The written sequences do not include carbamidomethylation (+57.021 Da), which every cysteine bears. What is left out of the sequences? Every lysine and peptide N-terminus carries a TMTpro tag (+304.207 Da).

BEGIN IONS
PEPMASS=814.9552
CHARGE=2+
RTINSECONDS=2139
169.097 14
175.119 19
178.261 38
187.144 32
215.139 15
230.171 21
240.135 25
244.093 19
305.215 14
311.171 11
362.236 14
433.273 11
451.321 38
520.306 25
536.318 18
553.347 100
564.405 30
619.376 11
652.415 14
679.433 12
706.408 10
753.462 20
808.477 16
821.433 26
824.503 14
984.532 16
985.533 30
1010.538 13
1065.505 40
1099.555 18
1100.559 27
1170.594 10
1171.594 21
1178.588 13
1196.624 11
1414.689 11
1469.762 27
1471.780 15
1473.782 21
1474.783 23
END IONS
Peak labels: 451.321 is y1+ +K | 564.405 is y2+ +L | 679.433 is y3+ +D | 808.477 is y4+ +E | 1010.538 is y6+ +SD | 362.236 is b1+ +G | 433.273 is b2+ +A | 520.306 is b3+ +S | 619.376 is b4+ +V | 706.408 is b5+ +S | 821.433 is b6+ +D | 1065.505 is b8+ +ED | 1178.588 is b9+ +L | 305.215 is tag ion
Matches:
  GASVSDEDLK: firm
Theoretical neutral mass: 1627.8914 Da
Cleavages seen: 9 of 9
From protein: MICOS complex subunit Mic19 (Chchd3, Q9CRB9)
Protein's organism: Mus musculus
Measured neutral mass: 1627.896 Da
Specificity: one end was not made by the enzyme

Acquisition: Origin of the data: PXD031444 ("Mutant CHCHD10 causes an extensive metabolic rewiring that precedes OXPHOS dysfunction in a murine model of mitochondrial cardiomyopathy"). The sample comes from Mus musculus. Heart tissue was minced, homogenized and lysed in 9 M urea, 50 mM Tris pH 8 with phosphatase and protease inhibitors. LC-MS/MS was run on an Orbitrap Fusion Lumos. Experimental condition: material: heart. For digestion, trypsin was used. Precursors were fragmented using HCD; instrument: Orbitrap Fusion Lumos.